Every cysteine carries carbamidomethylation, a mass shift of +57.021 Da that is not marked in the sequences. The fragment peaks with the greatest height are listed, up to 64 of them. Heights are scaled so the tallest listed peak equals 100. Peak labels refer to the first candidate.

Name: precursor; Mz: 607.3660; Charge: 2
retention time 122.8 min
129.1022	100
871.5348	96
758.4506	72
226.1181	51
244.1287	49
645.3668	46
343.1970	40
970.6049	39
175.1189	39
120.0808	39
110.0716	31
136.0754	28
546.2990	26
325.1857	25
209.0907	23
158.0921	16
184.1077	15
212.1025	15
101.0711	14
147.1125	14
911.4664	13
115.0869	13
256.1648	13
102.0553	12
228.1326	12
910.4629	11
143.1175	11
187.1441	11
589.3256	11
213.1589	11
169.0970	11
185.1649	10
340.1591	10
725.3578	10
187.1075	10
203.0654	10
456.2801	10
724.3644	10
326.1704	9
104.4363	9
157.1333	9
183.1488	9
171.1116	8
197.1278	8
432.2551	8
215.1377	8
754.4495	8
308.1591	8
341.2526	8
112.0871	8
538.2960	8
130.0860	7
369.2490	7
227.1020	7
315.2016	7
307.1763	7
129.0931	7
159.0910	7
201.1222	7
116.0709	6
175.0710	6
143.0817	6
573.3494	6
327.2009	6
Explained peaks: 871.5348 = y8; 758.4506 = y7; 226.1181 = b2-18; 244.1287 = b2; 645.3668 = y6; 343.1970 = b3; 970.6049 = y9; 175.1189 = y1; 546.2990 = y5; 325.1857 = b3-18; 158.0921 = y1-17; 228.1326 = internal-NL; 213.1589 = internal-VI; 185.1649 = internal-VI-28; 456.2801 = b4; 326.1704 = b3-17; 432.2551 = y4; 341.2526 = internal-KVI; 112.0871 = immonium R-17; 227.1020 = b2-17; 315.2016 = a3; 201.1222 = internal-LS; 327.2009 = internal-LVN
Best candidate: DKVILVNLSGR
Match probability: 99%
Also possible: -
Mods: none | Elemental formula: C53H96N16O16 | Calculated mass: 1212.7190 Da | Precursor mass error: -1.3 ppm | Matched intensity: 51% | Bond coverage: 7 of 10 | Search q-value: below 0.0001 | Organism: Bordetella bronchiseptica | Observed mass: 1212.717 Da

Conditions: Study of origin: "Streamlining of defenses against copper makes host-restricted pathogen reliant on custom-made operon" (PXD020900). The biological material was derived from Bordetella bronchiseptica. Conditions of this sample: material: cells; medium: Stainer-Scholte medium. Proteins were digested with trypsin. Acquisition instrument: Q Exactive.